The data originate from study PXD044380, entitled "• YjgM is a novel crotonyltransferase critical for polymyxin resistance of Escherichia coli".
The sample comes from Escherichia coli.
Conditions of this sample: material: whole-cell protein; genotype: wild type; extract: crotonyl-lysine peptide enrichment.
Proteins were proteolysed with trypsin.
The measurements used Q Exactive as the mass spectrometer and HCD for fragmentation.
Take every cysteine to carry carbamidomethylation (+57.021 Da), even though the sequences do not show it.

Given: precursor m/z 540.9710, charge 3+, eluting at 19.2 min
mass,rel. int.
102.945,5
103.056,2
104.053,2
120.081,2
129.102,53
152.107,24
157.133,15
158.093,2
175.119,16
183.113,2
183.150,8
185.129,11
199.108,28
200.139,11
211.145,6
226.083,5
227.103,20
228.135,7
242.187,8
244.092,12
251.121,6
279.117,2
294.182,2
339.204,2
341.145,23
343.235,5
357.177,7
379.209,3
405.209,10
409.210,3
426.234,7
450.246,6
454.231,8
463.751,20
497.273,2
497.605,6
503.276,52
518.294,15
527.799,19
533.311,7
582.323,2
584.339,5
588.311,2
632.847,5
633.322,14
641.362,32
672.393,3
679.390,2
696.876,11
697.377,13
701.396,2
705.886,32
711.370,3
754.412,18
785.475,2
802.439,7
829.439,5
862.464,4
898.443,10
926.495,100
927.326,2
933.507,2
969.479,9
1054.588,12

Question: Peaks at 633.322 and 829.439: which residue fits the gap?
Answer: Here the gap is 196.117, a match for lysine (K) with crotonylation with its residue mass of 196.121.

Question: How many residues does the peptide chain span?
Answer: Residues: 13.

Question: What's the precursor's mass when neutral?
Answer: Computed: 1619.891 Da. Method: (m/z − 1.00728) × 3.

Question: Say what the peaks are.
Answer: 158.093 y1-NH3, 175.119 y1, 183.150 a2, 199.108 internal PE-CO, 200.139 internal NL-CO, 211.145 b2, 226.083 internal EN-H2O, 227.103 internal PE, 228.135 internal NL, 242.187 internal LK, 244.092 internal EN, 294.182 internal PK(+68.03), 339.204 b6-H2O^2, 341.145 internal PEN, 357.177 internal ENL, 405.209 y3, 409.210 internal PK(+68.03)D, 426.234 a4, 454.231 b4, 463.751 y7^2, 503.276 y12^3, 518.294 y4, 527.799 y8^2, 582.323 internal PENLK, 584.339 y9^2, 632.847 y10-NH3^2, 633.322 y5, 641.362 y10^2, 696.876 y11-H2O^2, 697.377 y11-NH3^2, 705.886 y11^2, 754.412 y12^2, 829.439 y6, 926.495 y7, 1054.588 y8

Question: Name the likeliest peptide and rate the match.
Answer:
  LPENLKPK(+68.03)DITER	near certain